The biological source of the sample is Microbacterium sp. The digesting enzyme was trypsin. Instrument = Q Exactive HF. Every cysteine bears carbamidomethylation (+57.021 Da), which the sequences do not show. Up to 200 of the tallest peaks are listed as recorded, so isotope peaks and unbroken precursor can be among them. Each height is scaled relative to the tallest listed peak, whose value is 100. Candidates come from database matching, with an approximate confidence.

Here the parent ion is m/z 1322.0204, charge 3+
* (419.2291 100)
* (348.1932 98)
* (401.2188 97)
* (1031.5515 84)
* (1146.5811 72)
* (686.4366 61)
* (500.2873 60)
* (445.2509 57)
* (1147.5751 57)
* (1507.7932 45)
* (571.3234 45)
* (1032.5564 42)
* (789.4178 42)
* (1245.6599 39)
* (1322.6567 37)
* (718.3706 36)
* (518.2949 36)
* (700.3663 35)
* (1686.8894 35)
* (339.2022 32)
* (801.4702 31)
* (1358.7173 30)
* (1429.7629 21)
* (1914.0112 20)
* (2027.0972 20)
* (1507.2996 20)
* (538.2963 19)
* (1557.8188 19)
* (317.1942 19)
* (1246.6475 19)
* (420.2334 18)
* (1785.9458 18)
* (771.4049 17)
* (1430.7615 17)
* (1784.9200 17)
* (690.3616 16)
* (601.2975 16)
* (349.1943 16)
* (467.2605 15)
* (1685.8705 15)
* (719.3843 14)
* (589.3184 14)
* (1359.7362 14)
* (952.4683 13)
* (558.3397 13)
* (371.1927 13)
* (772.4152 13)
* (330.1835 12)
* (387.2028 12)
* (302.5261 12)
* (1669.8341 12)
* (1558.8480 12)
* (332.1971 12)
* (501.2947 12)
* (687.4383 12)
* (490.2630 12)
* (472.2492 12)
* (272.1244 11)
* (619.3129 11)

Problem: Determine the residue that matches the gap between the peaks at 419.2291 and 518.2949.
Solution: It works out to 99.0658, which fits valine (V) (residue mass 99.0684).

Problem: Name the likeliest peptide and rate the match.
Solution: SLFAVAEAYPQLQASTNFLQVQQALVDTEDKIQAAR, 99%

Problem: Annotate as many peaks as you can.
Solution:
mz,ion
272.1244,int(AEA)
317.1942,y3
330.1835,b3-H2O
332.1971,int(LFA)
339.2022,int(PQL)
348.1932,b3
349.1943,b3 isotope
371.1927,int(AVAE)
401.2188,b4-H2O
419.2291,b4
420.2334,b4 isotope
445.2509,y4
467.2605,int(PQLQ)
500.2873,b5-H2O
501.2947,b5-H2O isotope
518.2949,b5
538.2963,int(PQLQA)
558.3397,y5
571.3234,b6-H2O
686.4366,y6
687.4383,y6 isotope
700.3663,b7-H2O
718.3706,b7
771.4049,b8-H2O
772.4152,b8-H2O isotope
789.4178,b8
801.4702,y7
952.4683,b9
1031.5515,y9
1032.5564,y9 isotope
1146.5811,y10
1147.5751,y10 isotope
1245.6599,y11
1358.7173,y12
1429.7629,y13
1430.7615,y13 isotope
1557.8188,y14
1685.8705,y15
1784.9200,y16

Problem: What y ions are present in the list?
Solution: y3, y4, y5, y6, y7, y9, y10, y11, y12, y13, y14, y15 and y16.

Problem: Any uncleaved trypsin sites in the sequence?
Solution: Missed after K31; count 1.